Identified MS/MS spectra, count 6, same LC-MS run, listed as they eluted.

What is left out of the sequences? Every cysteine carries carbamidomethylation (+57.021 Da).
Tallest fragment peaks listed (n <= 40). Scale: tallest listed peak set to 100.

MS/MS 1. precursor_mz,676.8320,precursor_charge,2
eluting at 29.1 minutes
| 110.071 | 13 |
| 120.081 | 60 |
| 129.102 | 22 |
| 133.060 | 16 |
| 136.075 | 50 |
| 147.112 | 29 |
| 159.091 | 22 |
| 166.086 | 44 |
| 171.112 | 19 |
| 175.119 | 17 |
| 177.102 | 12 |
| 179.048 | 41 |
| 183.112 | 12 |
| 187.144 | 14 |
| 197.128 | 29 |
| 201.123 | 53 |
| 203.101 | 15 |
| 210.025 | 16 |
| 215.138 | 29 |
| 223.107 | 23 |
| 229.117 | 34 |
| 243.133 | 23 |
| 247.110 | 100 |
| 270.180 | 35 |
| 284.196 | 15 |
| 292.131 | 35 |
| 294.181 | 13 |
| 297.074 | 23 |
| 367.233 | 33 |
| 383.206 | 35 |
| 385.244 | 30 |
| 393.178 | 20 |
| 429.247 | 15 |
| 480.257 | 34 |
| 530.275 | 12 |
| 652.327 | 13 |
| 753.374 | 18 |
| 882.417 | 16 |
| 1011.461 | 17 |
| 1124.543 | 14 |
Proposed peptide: EVLEETGFDVSK (prob. 99%)
Fragment assignments:
| 110.071 | 13 | none
| 120.081 | 60 | imm(F)
| 129.102 | 22 | y1-H2O
| 133.060 | 16 | none
| 136.075 | 50 | none
| 147.112 | 29 | y1
| 159.091 | 22 | none
| 166.086 | 44 | none
| 171.112 | 19 | none
| 175.119 | 17 | none
| 177.102 | 12 | none
| 179.048 | 41 | none
| 183.112 | 12 | none
| 187.144 | 14 | none
| 197.128 | 29 | none
| 201.123 | 53 | a2
| 203.101 | 15 | none
| 210.025 | 16 | none
| 215.138 | 29 | none
| 223.107 | 23 | none
| 229.117 | 34 | b2
| 243.133 | 23 | none
| 247.110 | 100 | none
| 270.180 | 35 | none
| 284.196 | 15 | none
| 292.131 | 35 | none
| 294.181 | 13 | none
| 297.074 | 23 | none
| 367.233 | 33 | none
| 383.206 | 35 | none
| 385.244 | 30 | none
| 393.178 | 20 | none
| 429.247 | 15 | none
| 480.257 | 34 | none
| 530.275 | 12 | none
| 652.327 | 13 | y6
| 753.374 | 18 | y7
| 882.417 | 16 | y8
| 1011.461 | 17 | y9
| 1124.543 | 14 | y10

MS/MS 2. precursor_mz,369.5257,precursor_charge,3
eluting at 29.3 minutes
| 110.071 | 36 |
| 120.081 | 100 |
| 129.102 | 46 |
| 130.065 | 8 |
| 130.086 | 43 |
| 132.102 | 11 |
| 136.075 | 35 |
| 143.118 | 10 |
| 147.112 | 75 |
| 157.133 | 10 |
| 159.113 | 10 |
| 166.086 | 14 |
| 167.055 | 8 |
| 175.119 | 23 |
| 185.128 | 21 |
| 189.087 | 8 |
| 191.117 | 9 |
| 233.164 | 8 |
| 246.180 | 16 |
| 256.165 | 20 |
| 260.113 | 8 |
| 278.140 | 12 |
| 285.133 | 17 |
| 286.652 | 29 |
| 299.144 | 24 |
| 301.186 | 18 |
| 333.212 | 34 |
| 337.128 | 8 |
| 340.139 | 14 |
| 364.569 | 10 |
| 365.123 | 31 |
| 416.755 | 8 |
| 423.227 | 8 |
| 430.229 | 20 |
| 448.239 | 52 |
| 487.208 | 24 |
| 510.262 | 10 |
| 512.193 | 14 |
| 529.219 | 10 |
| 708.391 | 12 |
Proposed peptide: NFHFIDSVK (prob. 99%)
Fragment assignments:
| 110.071 | 36 | imm(H)
| 120.081 | 100 | imm(F)
| 129.102 | 46 | y1-H2O
| 130.065 | 8 | none
| 130.086 | 43 | y1-NH3
| 132.102 | 11 | none
| 136.075 | 35 | none
| 143.118 | 10 | none
| 147.112 | 75 | y1
| 157.133 | 10 | none
| 159.113 | 10 | none
| 166.086 | 14 | none
| 167.055 | 8 | none
| 175.119 | 23 | none
| 185.128 | 21 | none
| 189.087 | 8 | none
| 191.117 | 9 | none
| 233.164 | 8 | none
| 246.180 | 16 | y2
| 256.165 | 20 | none
| 260.113 | 8 | none
| 278.140 | 12 | none
| 285.133 | 17 | int. FH
| 286.652 | 29 | none
| 299.144 | 24 | none
| 301.186 | 18 | none
| 333.212 | 34 | y3
| 337.128 | 8 | none
| 340.139 | 14 | none
| 364.569 | 10 | none
| 365.123 | 31 | none
| 416.755 | 8 | none
| 423.227 | 8 | y7(2+)
| 430.229 | 20 | y4-H2O
| 448.239 | 52 | y4
| 487.208 | 24 | none
| 510.262 | 10 | none
| 512.193 | 14 | none
| 529.219 | 10 | b4-NH3
| 708.391 | 12 | y6

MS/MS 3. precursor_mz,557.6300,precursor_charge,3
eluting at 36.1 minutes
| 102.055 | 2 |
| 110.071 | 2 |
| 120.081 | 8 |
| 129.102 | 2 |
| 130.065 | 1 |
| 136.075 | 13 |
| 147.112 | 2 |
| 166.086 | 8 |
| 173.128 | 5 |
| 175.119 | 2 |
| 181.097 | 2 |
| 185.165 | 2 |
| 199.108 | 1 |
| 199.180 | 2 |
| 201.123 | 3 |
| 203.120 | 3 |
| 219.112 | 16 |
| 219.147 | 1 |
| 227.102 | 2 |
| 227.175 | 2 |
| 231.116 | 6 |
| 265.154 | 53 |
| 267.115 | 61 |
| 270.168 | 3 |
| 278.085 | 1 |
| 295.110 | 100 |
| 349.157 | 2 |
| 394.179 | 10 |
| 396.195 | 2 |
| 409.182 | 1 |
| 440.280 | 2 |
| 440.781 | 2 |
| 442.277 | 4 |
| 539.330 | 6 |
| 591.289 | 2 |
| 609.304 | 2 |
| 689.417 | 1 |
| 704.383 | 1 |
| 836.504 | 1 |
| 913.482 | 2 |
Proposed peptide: HEAALSPEFTTVQLK (prob. 90%)
Fragment assignments:
| 102.055 | 2 | imm(E)
| 110.071 | 2 | imm(H)
| 120.081 | 8 | imm(F)
| 129.102 | 2 | y1-H2O
| 130.065 | 1 | none
| 136.075 | 13 | none
| 147.112 | 2 | y1
| 166.086 | 8 | none
| 173.128 | 5 | none
| 175.119 | 2 | none
| 181.097 | 2 | none
| 185.165 | 2 | none
| 199.108 | 1 | none
| 199.180 | 2 | none
| 201.123 | 3 | none
| 203.120 | 3 | none
| 219.112 | 16 | none
| 219.147 | 1 | none
| 227.102 | 2 | none
| 227.175 | 2 | none
| 231.116 | 6 | none
| 265.154 | 53 | none
| 267.115 | 61 | none
| 270.168 | 3 | none
| 278.085 | 1 | none
| 295.110 | 100 | none
| 349.157 | 2 | none
| 394.179 | 10 | none
| 396.195 | 2 | none
| 409.182 | 1 | b4
| 440.280 | 2 | none
| 440.781 | 2 | none
| 442.277 | 4 | none
| 539.330 | 6 | none
| 591.289 | 2 | b6-H2O
| 609.304 | 2 | b6
| 689.417 | 1 | y6
| 704.383 | 1 | none
| 836.504 | 1 | none
| 913.482 | 2 | none

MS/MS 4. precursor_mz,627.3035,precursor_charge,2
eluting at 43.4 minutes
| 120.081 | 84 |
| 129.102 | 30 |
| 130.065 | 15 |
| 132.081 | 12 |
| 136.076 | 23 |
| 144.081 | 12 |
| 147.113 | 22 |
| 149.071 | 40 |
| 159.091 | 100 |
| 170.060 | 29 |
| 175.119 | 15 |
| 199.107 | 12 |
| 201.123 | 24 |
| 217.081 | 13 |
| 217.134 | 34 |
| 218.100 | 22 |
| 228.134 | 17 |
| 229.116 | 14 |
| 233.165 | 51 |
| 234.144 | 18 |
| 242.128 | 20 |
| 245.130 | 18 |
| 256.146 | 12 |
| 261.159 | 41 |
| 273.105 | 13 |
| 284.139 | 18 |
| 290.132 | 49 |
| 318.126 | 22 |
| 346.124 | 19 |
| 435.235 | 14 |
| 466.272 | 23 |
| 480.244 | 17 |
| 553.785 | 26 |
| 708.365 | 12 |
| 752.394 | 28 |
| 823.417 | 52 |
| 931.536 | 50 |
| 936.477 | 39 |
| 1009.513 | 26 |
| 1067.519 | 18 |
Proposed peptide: WMIDNFNVSK (prob. 99%)
Fragment assignments:
| 120.081 | 84 | imm(F)
| 129.102 | 30 | y1-H2O
| 130.065 | 15 | none
| 132.081 | 12 | none
| 136.076 | 23 | none
| 144.081 | 12 | none
| 147.113 | 22 | y1
| 149.071 | 40 | none
| 159.091 | 100 | imm(W)
| 170.060 | 29 | none
| 175.119 | 15 | none
| 199.107 | 12 | none
| 201.123 | 24 | none
| 217.081 | 13 | none
| 217.134 | 34 | none
| 218.100 | 22 | none
| 228.134 | 17 | none
| 229.116 | 14 | none
| 233.165 | 51 | none
| 234.144 | 18 | y2
| 242.128 | 20 | none
| 245.130 | 18 | none
| 256.146 | 12 | none
| 261.159 | 41 | none
| 273.105 | 13 | none
| 284.139 | 18 | none
| 290.132 | 49 | a2
| 318.126 | 22 | b2
| 346.124 | 19 | none
| 435.235 | 14 | none
| 466.272 | 23 | none
| 480.244 | 17 | none
| 553.785 | 26 | none
| 708.365 | 12 | y6
| 752.394 | 28 | none
| 823.417 | 52 | none
| 931.536 | 50 | none
| 936.477 | 39 | y8
| 1009.513 | 26 | none
| 1067.519 | 18 | y9

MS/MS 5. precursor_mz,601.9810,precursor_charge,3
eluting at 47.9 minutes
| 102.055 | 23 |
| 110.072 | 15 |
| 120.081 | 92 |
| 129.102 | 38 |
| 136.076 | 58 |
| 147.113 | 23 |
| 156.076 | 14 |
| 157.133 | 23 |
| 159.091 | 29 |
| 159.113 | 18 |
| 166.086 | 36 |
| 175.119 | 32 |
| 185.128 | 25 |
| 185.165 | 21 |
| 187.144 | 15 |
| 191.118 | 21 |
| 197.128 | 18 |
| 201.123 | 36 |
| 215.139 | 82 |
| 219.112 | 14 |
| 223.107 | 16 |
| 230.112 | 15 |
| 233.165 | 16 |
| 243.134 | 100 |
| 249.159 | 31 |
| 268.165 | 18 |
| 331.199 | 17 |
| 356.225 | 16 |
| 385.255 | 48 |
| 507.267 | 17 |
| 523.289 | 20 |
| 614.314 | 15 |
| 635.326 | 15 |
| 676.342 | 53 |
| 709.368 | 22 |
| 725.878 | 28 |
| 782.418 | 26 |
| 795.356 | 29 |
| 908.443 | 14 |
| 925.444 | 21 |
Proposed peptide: ITAVPANEGEIWGATFK (prob. 90%)
Fragment assignments:
| 102.055 | 23 | imm(E)
| 110.072 | 15 | none
| 120.081 | 92 | imm(F)
| 129.102 | 38 | y1-H2O
| 136.076 | 58 | none
| 147.113 | 23 | y1
| 156.076 | 14 | none
| 157.133 | 23 | none
| 159.091 | 29 | imm(W)
| 159.113 | 18 | none
| 166.086 | 36 | none
| 175.119 | 32 | none
| 185.128 | 25 | none
| 185.165 | 21 | none
| 187.144 | 15 | a2
| 191.118 | 21 | none
| 197.128 | 18 | b2-H2O
| 201.123 | 36 | none
| 215.139 | 82 | b2
| 219.112 | 14 | none
| 223.107 | 16 | none
| 230.112 | 15 | int. GAT
| 233.165 | 16 | none
| 243.134 | 100 | none
| 249.159 | 31 | none
| 268.165 | 18 | b3-H2O
| 331.199 | 17 | none
| 356.225 | 16 | none
| 385.255 | 48 | none
| 507.267 | 17 | none
| 523.289 | 20 | y5
| 614.314 | 15 | none
| 635.326 | 15 | none
| 676.342 | 53 | none
| 709.368 | 22 | y6
| 725.878 | 28 | none
| 782.418 | 26 | none
| 795.356 | 29 | none
| 908.443 | 14 | none
| 925.444 | 21 | none

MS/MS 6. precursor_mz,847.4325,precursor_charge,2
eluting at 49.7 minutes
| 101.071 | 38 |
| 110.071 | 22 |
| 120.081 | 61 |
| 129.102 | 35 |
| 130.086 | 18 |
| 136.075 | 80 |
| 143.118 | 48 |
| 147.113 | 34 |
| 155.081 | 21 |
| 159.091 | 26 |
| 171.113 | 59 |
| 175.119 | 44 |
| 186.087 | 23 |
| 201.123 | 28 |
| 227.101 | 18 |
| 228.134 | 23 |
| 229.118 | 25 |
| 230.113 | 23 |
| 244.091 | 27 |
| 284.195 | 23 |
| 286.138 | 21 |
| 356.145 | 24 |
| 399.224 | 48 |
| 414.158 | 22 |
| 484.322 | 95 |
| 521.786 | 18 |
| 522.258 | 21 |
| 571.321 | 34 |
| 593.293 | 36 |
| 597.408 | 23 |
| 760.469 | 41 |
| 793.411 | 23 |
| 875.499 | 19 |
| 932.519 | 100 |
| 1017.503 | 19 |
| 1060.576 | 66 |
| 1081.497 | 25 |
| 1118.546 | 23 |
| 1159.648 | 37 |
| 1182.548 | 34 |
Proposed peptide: GLLDLTCQTVADM(+15.99)IK (prob. 99%)
Fragment assignments:
| 101.071 | 38 | imm(Q)
| 110.071 | 22 | none
| 120.081 | 61 | none
| 129.102 | 35 | y1-H2O
| 130.086 | 18 | y1-NH3
| 136.075 | 80 | none
| 143.118 | 48 | a2
| 147.113 | 34 | y1
| 155.081 | 21 | none
| 159.091 | 26 | none
| 171.113 | 59 | b2
| 175.119 | 44 | none
| 186.087 | 23 | none
| 201.123 | 28 | none
| 227.101 | 18 | none
| 228.134 | 23 | none
| 229.118 | 25 | none
| 230.113 | 23 | none
| 244.091 | 27 | none
| 284.195 | 23 | b3
| 286.138 | 21 | int. VAD
| 356.145 | 24 | none
| 399.224 | 48 | b4
| 414.158 | 22 | none
| 484.322 | 95 | none
| 521.786 | 18 | none
| 522.258 | 21 | y4
| 571.321 | 34 | none
| 593.293 | 36 | y5
| 597.408 | 23 | none
| 760.469 | 41 | none
| 793.411 | 23 | y7
| 875.499 | 19 | none
| 932.519 | 100 | none
| 1017.503 | 19 | y9-CH4SO
| 1060.576 | 66 | none
| 1081.497 | 25 | y9
| 1118.546 | 23 | y10-CH4SO
| 1159.648 | 37 | none
| 1182.548 | 34 | y10

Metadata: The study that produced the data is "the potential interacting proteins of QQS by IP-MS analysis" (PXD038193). The sample derives from Arabidopsis thaliana. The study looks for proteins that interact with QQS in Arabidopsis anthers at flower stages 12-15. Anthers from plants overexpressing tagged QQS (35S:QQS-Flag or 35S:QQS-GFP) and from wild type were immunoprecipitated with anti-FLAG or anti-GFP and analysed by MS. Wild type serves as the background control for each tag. Sample conditions: material: anthers; time: flower stage 12-15; genotype: QQS overexpression (35S:QQS-Flag); extract: anti-FLAG immunoprecipitation. Enzyme: trypsin. The instrument in this experiment was LTQ; ions were fragmented by HCD.